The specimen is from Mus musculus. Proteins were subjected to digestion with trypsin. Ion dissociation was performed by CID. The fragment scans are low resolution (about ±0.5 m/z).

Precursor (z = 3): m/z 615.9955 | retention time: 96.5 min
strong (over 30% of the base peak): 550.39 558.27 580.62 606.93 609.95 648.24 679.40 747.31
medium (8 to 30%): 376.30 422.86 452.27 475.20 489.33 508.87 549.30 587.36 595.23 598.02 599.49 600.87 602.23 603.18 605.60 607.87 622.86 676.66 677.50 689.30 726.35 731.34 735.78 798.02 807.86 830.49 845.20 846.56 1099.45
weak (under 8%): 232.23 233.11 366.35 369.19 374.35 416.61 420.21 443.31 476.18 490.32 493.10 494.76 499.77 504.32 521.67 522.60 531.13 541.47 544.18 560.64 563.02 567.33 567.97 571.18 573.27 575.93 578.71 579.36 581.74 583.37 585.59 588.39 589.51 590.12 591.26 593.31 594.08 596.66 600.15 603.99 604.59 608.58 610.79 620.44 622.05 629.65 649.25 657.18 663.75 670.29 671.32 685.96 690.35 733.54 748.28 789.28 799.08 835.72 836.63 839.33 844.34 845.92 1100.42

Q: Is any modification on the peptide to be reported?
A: Yes, list a TMT 6/10/11-plex tag on the N-terminus.

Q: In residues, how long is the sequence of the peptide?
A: The peptide is 14 residues long.

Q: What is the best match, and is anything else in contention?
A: {"[TMT6plex]-SMTVVPYLEDLHGR": "very strong"}

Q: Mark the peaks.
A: 609.95 (prec-18(3+)), 550.39 (y9(2+)), 747.31 (b5), 648.24 (b4), 1099.45 (y9), 726.35 (y6), 549.30 (b3), 807.86 (b12(2+)), 422.86 (b6(2+)), 748.28 (b5 M+1), 839.33 (y7), 844.34 (b6), 369.19 (y3), 1100.42 (y9 M+1)

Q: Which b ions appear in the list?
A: b3, b4, b5, b6 and b12.

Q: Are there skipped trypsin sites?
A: There are none.

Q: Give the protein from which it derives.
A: Serine/threonine-protein kinase STK11 (Stk11, Q9WTK7), residues 334 to 347; number of other genes with the same peptide: 1.

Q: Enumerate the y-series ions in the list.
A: y3, y6, y7 and y9.